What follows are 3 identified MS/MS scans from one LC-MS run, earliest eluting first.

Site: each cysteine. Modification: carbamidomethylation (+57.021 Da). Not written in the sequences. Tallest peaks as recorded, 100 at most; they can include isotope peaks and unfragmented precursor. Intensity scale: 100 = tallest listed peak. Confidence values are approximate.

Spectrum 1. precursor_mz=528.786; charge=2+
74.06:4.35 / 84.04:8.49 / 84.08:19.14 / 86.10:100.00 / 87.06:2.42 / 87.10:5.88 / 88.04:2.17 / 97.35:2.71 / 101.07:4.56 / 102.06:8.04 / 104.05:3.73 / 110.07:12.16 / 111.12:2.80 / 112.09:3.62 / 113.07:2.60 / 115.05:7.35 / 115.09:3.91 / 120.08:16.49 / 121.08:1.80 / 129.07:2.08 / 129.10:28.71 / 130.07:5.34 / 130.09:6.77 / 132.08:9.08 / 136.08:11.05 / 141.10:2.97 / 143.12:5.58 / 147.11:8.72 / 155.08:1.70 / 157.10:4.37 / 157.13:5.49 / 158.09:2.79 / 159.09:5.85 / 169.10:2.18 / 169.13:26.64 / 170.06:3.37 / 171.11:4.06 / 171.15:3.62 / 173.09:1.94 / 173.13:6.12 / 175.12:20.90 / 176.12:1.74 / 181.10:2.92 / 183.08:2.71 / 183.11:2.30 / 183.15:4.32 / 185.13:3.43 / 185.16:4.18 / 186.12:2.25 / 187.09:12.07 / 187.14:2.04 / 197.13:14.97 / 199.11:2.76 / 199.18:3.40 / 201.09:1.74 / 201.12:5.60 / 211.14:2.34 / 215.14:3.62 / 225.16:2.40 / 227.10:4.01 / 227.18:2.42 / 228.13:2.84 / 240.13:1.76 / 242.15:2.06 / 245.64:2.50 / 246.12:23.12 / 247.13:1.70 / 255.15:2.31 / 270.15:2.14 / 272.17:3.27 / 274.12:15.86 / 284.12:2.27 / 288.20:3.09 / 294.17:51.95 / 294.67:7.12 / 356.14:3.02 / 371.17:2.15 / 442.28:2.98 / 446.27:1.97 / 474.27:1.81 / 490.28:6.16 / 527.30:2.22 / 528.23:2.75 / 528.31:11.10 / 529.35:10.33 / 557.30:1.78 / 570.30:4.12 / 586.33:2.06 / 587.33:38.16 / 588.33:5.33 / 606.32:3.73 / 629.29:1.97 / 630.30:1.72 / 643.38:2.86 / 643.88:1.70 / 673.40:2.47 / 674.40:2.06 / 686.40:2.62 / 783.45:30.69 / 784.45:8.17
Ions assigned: y1 = 175.12 | y4 = 490.28 | y4^2 = 245.64 | y5 = 587.33 | y5^2 = 294.17 | y6 = 686.40 | y7 = 783.45 | b2 = 274.12 | b3 = 371.17 | y1-17 = 158.09 | y5-17 = 570.30 | a2 = 246.12 | R-17 immonium = 112.09 | F immonium = 120.08 | W immonium = 159.09 | F immonium iso1 = 121.08 | y1 iso1 = 176.12 | a2 iso1 = 247.13 | y5^2 iso1 = 294.67 | y5 iso1 = 588.33 | y7 iso1 = 784.45
Suggested sequence: SWPVPPAFR
Confidence: secure, 99%
Calculated monoisotopic mass: 1055.5553 Da; Explained intensity: 34%; Measured neutral mass: 1055.557 Da; Stretches of unproven order: S1-W2, P6-F8

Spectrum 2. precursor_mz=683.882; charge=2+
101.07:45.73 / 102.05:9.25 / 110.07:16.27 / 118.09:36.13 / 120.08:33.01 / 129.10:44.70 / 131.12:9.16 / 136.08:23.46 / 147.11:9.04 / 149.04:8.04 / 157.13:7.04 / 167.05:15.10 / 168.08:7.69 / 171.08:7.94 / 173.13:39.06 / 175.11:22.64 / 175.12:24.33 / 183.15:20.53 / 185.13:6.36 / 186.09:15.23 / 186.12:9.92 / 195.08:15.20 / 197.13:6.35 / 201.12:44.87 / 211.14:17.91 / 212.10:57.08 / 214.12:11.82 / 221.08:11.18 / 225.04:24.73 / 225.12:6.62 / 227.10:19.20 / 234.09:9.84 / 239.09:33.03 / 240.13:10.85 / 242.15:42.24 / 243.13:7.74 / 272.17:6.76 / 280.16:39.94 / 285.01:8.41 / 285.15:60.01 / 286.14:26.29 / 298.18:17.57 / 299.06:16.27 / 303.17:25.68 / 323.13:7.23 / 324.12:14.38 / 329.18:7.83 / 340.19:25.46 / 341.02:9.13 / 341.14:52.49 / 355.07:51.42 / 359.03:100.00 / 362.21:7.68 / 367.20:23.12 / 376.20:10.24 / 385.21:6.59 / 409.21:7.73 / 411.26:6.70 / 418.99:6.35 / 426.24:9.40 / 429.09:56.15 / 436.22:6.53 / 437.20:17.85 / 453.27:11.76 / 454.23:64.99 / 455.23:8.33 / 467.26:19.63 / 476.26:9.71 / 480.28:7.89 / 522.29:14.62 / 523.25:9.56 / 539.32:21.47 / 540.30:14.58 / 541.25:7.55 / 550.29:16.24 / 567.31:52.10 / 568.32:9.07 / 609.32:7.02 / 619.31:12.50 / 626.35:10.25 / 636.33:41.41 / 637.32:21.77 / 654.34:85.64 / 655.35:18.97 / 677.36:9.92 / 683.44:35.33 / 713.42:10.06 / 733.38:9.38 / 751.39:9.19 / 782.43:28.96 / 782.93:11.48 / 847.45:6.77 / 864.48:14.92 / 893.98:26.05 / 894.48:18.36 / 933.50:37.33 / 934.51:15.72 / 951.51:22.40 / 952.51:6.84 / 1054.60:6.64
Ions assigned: y1 = 118.09 | y2 = 175.11 | y3 = 303.17 | y7 = 713.42 | b2 = 212.10 | b3 = 341.14 | b4 = 454.23 | b5 = 567.31 | b6 = 654.34 | b7 = 751.39 | b8 = 864.48 | b9 = 951.51 | y3-18 = 285.15 | y3-17 = 286.14 | b2-17 = 195.08 | b3-18 = 323.13 | b3-17 = 324.12 | b4-18 = 436.22 | b4-17 = 437.20 | b5-17 = 550.29 | b6-18 = 636.33 | b8-17 = 847.45 | b9-18 = 933.50 | a4 = 426.24 | a5 = 539.32 | a6 = 626.35 | int(LSP-18) = 280.16 | int(LSP) = 298.18 | int(SLQ) = 329.18 | int(PEI) = 340.19 | int(SPLS) = 385.21 | int(ILSP) = 411.26 | int(PEIL) = 453.27 | Q immonium = 101.07 | E immonium = 102.05 | b4 iso1 = 455.23 | b5 iso1 = 568.32 | b6 iso1 = 655.35 | b9-18 iso1 = 934.51 | b9 iso1 = 952.51
Suggested sequence: NPEILSPLSLQGV
Confidence: secure, 99%
Calculated monoisotopic mass: 1365.7504 Da; Explained intensity: 47%; Organism: Moorella thermoacetica; Measured neutral mass: 1365.749 Da; Stretches of unproven order: N1-P2

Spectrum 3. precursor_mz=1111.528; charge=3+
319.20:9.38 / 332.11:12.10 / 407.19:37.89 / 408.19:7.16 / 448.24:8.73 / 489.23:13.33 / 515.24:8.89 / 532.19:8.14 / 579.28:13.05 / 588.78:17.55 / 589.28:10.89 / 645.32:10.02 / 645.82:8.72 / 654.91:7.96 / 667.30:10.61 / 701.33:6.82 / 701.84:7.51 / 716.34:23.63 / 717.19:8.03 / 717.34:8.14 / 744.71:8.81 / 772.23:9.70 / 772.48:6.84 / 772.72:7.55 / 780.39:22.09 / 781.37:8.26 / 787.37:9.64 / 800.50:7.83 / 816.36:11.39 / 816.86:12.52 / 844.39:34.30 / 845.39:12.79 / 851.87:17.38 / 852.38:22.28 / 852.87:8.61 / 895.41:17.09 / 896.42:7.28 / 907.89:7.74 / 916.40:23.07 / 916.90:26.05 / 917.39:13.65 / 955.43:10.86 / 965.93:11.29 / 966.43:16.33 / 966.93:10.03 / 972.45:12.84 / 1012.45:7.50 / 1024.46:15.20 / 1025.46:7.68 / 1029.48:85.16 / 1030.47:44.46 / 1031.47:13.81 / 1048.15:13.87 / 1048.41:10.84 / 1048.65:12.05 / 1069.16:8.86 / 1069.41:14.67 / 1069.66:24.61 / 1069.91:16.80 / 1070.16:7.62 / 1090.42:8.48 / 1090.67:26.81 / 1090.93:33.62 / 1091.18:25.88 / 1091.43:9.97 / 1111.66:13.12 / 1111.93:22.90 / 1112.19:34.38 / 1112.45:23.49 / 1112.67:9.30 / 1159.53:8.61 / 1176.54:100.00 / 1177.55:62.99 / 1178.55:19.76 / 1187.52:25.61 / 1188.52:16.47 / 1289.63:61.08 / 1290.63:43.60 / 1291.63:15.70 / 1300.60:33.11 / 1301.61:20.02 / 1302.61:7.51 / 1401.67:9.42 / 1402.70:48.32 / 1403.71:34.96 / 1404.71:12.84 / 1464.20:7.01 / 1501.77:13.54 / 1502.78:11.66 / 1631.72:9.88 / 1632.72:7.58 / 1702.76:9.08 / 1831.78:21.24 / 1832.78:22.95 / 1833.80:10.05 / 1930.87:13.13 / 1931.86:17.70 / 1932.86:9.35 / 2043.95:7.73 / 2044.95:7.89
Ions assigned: y3 = 319.20 | y4 = 448.24 | y5 = 579.28 | y6 = 716.34 | y7 = 787.37 | y8 = 844.39 | y9 = 972.45 | y10 = 1029.48 | y10^2 = 515.24 | y11 = 1176.54 | y11^2 = 588.78 | y12 = 1289.63 | y12^2 = 645.32 | y13 = 1402.70 | y14 = 1501.77 | b3 = 407.19 | b5 = 667.30 | b6 = 780.39 | b7 = 895.41 | b8 = 1024.46 | b9 = 1187.52 | b10 = 1300.60 | b11 = 1401.67 | b11^2 = 701.33 | b13 = 1631.72 | b13^2 = 816.36 | b14 = 1702.76 | b14^2 = 851.87 | b15 = 1831.78 | b15^2 = 916.40 | b16 = 1930.87 | b16^2 = 965.93 | b17 = 2043.95 | y9-17 = 955.43 | y10-17 = 1012.45 | y11-17 = 1159.53 | b15-17^2 = 907.89 | int(TDD) = 332.11 | int(DPYL) = 489.23 | b3 iso1 = 408.19 | y11^2 iso1 = 589.28 | y6 iso1 = 717.34 | b13^2 iso1 = 816.86 | y8 iso1 = 845.39 | b14^2 iso1 = 852.38 | b14^2 iso2 = 852.87 | b7 iso1 = 896.42 | b15^2 iso1 = 916.90 | b15^2 iso2 = 917.39 | b16^2 iso1 = 966.43 | b16^2 iso2 = 966.93 | b8 iso1 = 1025.46 | y10 iso1 = 1030.47 | y10 iso2 = 1031.47 | y11 iso1 = 1177.55 | y11 iso2 = 1178.55 | b9 iso1 = 1188.52 | y12 iso1 = 1290.63 | y12 iso2 = 1291.63 | b10 iso1 = 1301.61 | b10 iso2 = 1302.61 | y13 iso1 = 1403.71 | y13 iso2 = 1404.71 | y14 iso1 = 1502.78 | b13 iso1 = 1632.72 | b15 iso1 = 1832.78 | b16 iso1 = 1931.86 | b16 iso2 = 1932.86 | b17 iso1 = 2044.95
Suggested sequence: KYDPYLDEYLTDDAEVIIFGQGAHMETAK
Confidence: secure, 99%
Calculated monoisotopic mass: 3331.5595 Da; Explained intensity: 76%; Organism: Moorella thermoacetica; Measured neutral mass: 3331.562 Da; Stretches of unproven order: K1-D3, P4-Y5, T27-K29

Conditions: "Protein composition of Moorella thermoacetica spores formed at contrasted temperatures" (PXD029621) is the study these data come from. Origin (species): Moorella thermoacetica ATCC 39073. The study asks how sporulation temperature affects the structure and protein composition of Moorella thermoacetica spores. Spores were produced at the optimal (55 °C) or low-limit (45 °C) temperature, and total spore protein extracts were compared by label-free shotgun proteomics on three biological replicates per temperature. Recorded for this sample: strain: ATCC 39073; material: spores; treatment: sporulation at 55 °C; medium: meat liver agar; extract: total spore protein extract. Cleavage enzyme: trypsin. Acquisition details: instrument Exactive Plus, fragmentation HCD.